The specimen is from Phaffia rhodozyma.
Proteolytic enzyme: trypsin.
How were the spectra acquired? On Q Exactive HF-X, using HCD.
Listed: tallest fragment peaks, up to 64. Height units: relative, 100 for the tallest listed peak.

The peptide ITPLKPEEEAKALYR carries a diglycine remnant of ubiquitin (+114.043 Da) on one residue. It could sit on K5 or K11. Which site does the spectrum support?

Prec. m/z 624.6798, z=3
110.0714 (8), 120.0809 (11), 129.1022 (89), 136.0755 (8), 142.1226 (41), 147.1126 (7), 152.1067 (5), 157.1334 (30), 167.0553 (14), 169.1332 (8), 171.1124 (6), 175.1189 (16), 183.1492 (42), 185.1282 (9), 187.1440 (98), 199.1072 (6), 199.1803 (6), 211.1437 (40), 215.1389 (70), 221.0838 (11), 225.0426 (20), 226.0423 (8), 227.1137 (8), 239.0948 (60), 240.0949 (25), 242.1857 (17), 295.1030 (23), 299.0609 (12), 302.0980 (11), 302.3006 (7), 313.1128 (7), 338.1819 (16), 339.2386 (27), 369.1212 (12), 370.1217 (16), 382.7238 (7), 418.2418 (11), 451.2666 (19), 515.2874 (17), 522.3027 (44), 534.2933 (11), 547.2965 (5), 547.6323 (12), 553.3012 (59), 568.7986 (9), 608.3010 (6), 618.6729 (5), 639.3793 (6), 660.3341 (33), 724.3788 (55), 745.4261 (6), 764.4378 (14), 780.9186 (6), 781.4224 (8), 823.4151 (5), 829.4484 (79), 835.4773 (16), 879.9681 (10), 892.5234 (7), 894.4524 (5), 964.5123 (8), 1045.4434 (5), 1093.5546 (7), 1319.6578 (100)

y10++ at 660.3341, y6 at 835.4773 and y10 at 1319.6578 will fit K11 but will not fit K5. The site turns out to be K11: ITPLKPEEEAK[GG]ALYR.

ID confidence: 0.99
Marked peaks:
175.1189	y1 +R
338.1819	y2 +Y
451.2666	y3 +L
522.3027	y4 +A
764.4378	y5 +K[GG]
382.7238	y5++
835.4773	y6 +A
418.2418	y6++
964.5123	y7 +E
1093.5546	y8 +E
1319.6578	y10 +PE
660.3341	y10++
724.3788	y11++ +K
780.9186	y12++ +L
829.4484	y13++ +P
553.3012	y13+++
879.9681	y14++ +T
215.1389	b2 +IT
187.1440	a2
618.6729	precursor-H2O+++
157.1334	AL-CO internal
171.1124	TP-CO internal
183.1492	PL-CO internal
185.1282	AL internal
199.1072	TP internal
211.1437	PL internal
242.1857	LK internal
339.2386	PLK internal
136.0755	immonium Y
781.4224	y12++ iso1